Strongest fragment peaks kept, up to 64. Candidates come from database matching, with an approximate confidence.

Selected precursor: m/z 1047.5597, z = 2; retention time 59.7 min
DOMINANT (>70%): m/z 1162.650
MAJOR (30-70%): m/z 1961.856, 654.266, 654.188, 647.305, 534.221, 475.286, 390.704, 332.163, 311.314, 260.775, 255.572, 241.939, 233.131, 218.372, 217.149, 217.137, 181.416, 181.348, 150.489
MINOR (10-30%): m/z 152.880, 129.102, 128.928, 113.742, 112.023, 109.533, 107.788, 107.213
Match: M[Oxidation]LASDVLSVAVM[Oxidation]ASIVNTLK, probability 60%; something else, probability 40%
Neutral mass: 2093.105 Da
Fragment ions: 1162.65 -> y11+, 534.22 -> b5+, 332.16 -> b3+, 233.13 -> a2+, 475.29 -> y4+, 129.10 -> y1-H2O+

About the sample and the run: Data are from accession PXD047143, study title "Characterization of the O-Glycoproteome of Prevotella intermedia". The sample analysed here came from Prevotella intermedia ATCC 25611 = DSM 20706. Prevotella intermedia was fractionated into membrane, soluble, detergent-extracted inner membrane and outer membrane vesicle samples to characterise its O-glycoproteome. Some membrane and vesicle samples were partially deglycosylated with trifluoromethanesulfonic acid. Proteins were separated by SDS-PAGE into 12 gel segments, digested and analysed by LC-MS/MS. Recorded for this sample: strain: ATCC 25611. The digestion used trypsin. Acquired on Orbitrap Fusion Lumos.